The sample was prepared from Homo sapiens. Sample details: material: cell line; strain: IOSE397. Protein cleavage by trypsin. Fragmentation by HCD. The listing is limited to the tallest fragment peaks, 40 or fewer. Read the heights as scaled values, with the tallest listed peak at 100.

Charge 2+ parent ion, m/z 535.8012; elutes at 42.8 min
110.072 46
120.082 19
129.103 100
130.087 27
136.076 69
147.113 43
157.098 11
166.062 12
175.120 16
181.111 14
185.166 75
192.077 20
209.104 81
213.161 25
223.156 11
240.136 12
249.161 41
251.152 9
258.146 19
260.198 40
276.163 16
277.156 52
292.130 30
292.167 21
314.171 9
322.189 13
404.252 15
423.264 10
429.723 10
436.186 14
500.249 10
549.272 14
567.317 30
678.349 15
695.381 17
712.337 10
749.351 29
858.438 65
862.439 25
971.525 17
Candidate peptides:
1. VLYQYKEK	confident, 99%
Elemental formula: C51H79N11O14
Calculated monoisotopic mass: 1069.5808 Da
Precursor error: +6.6 ppm
Cleavages seen: 6 of 7
Protein match: Importin-7 (IPO7, O95373)
Position in protein: 307-314
Taxon: Homo sapiens
Observed mass: 1069.588 Da
Order taken from the database: K6-E7
Fragment assignments: 129.103 y1-H2O | 130.087 y1-NH3 | 136.076 imm Y | 147.113 y1 | 185.166 a2 | 213.161 b2 | 258.146 y2-H2O | 404.252 y3 | 429.723 y6^2 | 549.272 QYKE internal | 567.317 y4 | 678.349 y5-NH3 | 695.381 y5 | 858.438 y6 | 971.525 y7